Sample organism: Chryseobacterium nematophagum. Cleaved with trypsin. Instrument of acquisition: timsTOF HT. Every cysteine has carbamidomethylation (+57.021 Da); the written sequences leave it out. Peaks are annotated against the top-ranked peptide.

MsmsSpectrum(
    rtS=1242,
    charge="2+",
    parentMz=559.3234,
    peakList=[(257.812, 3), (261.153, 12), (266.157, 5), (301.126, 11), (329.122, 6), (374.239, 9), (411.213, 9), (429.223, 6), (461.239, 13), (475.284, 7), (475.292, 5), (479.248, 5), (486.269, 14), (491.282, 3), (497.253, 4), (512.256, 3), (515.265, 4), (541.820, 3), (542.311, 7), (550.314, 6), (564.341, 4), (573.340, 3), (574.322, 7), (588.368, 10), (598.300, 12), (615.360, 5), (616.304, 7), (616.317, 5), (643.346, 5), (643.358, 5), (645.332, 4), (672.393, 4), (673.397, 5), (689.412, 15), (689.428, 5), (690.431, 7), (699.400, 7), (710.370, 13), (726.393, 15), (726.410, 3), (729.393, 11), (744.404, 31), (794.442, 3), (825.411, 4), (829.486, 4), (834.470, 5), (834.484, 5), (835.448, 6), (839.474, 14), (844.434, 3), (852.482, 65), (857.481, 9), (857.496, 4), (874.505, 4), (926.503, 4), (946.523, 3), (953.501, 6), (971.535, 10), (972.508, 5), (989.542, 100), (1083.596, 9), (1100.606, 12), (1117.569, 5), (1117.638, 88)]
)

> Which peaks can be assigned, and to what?
261.15 y2, 374.24 y3, 475.28 y4, 588.37 y5, 689.41 y6, 852.48 y7, 989.54 y8, 266.16 b2, 429.22 b3, 643.36 b5, 744.40 b6, 857.48 b7, 971.54 b8, 486.27 b8 2+, 672.39 y6-NH3, 834.47 y7-H2O, 835.45 y7-NH3, 972.51 y8-NH3, 411.21 b3-H2O, 512.26 b4-H2O, 726.39 b6-H2O, 839.47 b7-H2O, 615.36 a5, 829.49 a7, 550.31 prec-H2O 2+, 1117.64 prec, 479.25 int. YTLT

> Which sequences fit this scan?
KHYTLTINK (prob. 99%)

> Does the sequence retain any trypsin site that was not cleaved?
Cleavage was missed after K1, for a total of 1.